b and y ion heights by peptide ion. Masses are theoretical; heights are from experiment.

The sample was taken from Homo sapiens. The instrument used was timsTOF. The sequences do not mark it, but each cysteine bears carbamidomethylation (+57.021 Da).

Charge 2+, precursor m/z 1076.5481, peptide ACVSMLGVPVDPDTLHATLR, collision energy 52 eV
[331.143,78] <b3>, [418.175,98] <b4>, [549.216,10] <b5>, [719.321,100] <b7>, [811.478,69] <y7>, [818.390,48] <b8>, [1023.558,75] <y9>, [1334.706,14] <y12>

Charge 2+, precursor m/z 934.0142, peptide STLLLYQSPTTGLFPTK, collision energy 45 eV
[302.171,34] <b3>, [345.213,33] <y3>, [415.255,100] <b4>, [492.282,27] <y4>, [528.339,29] <b5>, [662.387,65] <y6>, [691.403,40] <b6>, [763.435,29] <y7>,
[906.493,55] <b8>, [961.535,62] <y9>, [1048.567,43] <y10>, [1176.626,30] <y11>, [1339.689,13] <y12>, [1452.773,16] <y13>

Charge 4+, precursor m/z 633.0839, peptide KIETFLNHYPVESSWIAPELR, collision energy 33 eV
[371.229,20] <b3>, [514.298,56] <y4>, [573.801,26] <b9++>, [585.336,100] <y5>, [619.345,30] <b5>, [622.327,31] <b10++>, [671.861,12] <b11++>, [698.420,52] <y6>,
[732.429,23] <b6>, [736.383,26] <b12++>, [779.899,36] <b13++>, [823.415,19] <b14++>, [846.472,26] <b7>, [884.499,22] <y7>, [899.450,41] <y15++>, [916.454,38] <b15++>,
[983.531,4] <b8>, [1146.594,16] <b9>, [1342.715,23] <b11>

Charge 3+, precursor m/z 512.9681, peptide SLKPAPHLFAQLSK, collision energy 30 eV
[366.214,45] <b7++>, [422.756,74] <b8++>, [426.271,15] <b4>, [472.272,24] <y8++>, [475.287,5] <y4>, [496.290,63] <b9++>, [497.308,26] <b5>, [520.798,99] <y9++>,
[531.808,35] <b10++>, [546.325,58] <y5>, [556.317,100] <y10++>, [594.361,25] <b6>, [595.838,41] <b11++>, [604.843,25] <y11++>, [668.890,44] <y12++>, [693.393,35] <y6>,
[731.420,35] <b7>, [806.477,14] <y7>, [943.536,52] <y8>, [1040.589,19] <y9>, [1062.609,22] <b10>, [1190.668,22] <b11>

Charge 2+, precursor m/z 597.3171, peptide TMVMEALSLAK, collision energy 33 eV
[332.164,56] <b3>, [731.430,50] <y7>, [862.470,78] <y8>, [961.539,100] <y9>, [1092.579,34] <y10>

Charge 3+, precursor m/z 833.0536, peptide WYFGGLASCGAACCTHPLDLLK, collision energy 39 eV
[350.150,65] <b2>, [373.281,58] <y3>, [418.255,100] <y7++>, [488.308,58] <y4>, [497.218,34] <b3>, [554.240,33] <b4>, [601.392,22] <y5>, [611.261,31] <b5>,
[664.328,33] <y11++>, [698.445,45] <y6>, [724.345,20] <b6>, [795.382,40] <b7>, [808.373,42] <y14++>, [835.504,78] <y7>, [851.889,45] <y15++>, [887.408,44] <y16++>,
[936.551,59] <y8>, [943.950,55] <y17++>, [972.460,23] <y18++>, [1000.971,57] <y19++>, [1074.505,96] <y20++>, [1096.582,36] <y9>, [1170.504,31] <b11>, [1256.613,37] <y10>

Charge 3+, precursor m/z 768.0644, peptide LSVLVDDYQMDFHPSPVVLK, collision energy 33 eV
[413.276,45] <b4>, [512.344,23] <b5>, [699.366,63] <y12++>, [780.898,28] <y13++>, [838.411,40] <y14++>, [895.925,100] <y15++>, [945.459,76] <y16++>, [1002.001,79] <y17++>,
[1023.599,35] <y9>, [1051.535,29] <y18++>, [1138.625,36] <y10>

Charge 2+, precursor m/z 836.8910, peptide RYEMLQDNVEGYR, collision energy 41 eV
[175.119,60] <y1>, [320.172,83] <b2>, [338.182,100] <y2>, [395.204,23] <y3>, [449.214,98] <b3>, [580.255,70] <b4>, [737.358,87] <y6>, [821.397,99] <b6>,
[852.385,72] <y7>, [936.424,67] <b7>, [1050.467,73] <b8>, [1093.527,33] <y9>, [1278.578,22] <b10>, [1353.610,53] <y11>

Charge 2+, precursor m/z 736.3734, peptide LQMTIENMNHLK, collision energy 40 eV
[397.256,66] <y3>, [474.238,75] <b4>, [756.382,100] <y6>, [885.425,76] <y7>, [998.509,78] <y8>, [1099.556,67] <y9>, [1230.597,95] <y10>

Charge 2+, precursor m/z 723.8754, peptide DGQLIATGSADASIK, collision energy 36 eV
[418.266,66] <y4>, [533.293,59] <y5>, [699.367,69] <b7>, [748.384,100] <y8>, [914.458,57] <b10>, [1029.485,33] <b11>, [1187.554,31] <b13>, [1300.638,35] <b14>